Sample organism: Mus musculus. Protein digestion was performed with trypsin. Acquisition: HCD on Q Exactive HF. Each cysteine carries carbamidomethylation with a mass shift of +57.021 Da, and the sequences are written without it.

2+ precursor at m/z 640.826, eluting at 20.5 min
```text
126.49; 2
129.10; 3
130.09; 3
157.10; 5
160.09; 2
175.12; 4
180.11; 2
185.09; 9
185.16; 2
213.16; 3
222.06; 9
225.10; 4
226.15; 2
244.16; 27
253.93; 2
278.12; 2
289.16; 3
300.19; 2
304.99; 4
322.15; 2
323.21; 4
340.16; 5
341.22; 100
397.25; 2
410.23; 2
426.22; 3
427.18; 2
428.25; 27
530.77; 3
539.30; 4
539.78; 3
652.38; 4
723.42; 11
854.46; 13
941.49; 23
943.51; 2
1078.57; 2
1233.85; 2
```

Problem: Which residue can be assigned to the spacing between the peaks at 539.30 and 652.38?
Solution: The distance between the peaks is 113.08, which fits the residue mass of leucine or isoleucine (L/I), 113.08.

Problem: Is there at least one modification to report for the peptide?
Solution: No.

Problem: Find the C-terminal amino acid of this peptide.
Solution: Residue: arginine (R).

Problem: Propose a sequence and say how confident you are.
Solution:
1. TTHSMALIHNR - 0.99

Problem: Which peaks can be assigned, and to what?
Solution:
941.49 y8
854.46 y7
723.42 y6
185.09 b2-18
340.16 b3
652.38 y5
539.30 y4
175.12 y1
539.78 y9^2
289.16 y2
426.22 y3
322.15 b3-18